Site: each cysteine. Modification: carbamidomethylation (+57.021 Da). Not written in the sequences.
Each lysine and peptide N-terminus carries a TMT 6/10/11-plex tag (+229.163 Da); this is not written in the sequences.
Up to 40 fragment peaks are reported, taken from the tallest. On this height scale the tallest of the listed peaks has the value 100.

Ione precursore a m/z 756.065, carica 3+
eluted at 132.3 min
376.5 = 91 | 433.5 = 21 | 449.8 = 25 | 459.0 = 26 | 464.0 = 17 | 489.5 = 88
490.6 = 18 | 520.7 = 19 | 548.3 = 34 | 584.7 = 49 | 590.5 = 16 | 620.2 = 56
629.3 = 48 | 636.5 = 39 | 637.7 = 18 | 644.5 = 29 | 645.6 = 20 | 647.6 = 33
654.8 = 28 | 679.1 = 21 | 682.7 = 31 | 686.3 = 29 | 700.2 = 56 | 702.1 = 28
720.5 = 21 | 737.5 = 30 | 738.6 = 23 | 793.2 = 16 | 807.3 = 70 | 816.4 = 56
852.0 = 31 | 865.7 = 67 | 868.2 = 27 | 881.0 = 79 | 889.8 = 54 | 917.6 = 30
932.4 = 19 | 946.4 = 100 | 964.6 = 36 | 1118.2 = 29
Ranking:
* EHGEPFIQACMTFLK (very strong)
Chemical formula: C97[13C]8H162N22[15N]2O27S2
Monoisotopic mass: 2265.1692 Da
Cleavages seen: 10 of 14
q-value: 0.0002
From protein: CCR4-NOT transcription complex subunit 1 (CNOT1, A5YKK6)
Residues: 607-621
Precursor neutral mass: 2265.173 Da
Peak annotations: y1 at 376.5; b6(2+) at 464.0; y2 at 489.5; y2 isotope at 490.6; b7(2+) at 520.7; b8(2+) at 584.7; b9(2+) at 620.2; y3 at 636.5; y3 isotope at 637.7; b10(2+) at 700.2; y4-NH3 at 720.5; y4 at 737.5; y11(2+) at 793.2; b13(2+) at 889.8; b14(2+) at 946.4

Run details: Organism of origin: Homo sapiens. Conditions of this sample: run type: fraction series; material: hiPSC-derived pancreatic endocrine cells and adult pancreatic islets (mixed in TMT pool); extract: basic pH reversed-phase peptide fraction. Proteins were digested with trypsin. For these measurements the instrument was Orbitrap Fusion and fragmentation was done by CID. The fragment scans are low resolution (about ±0.5 m/z).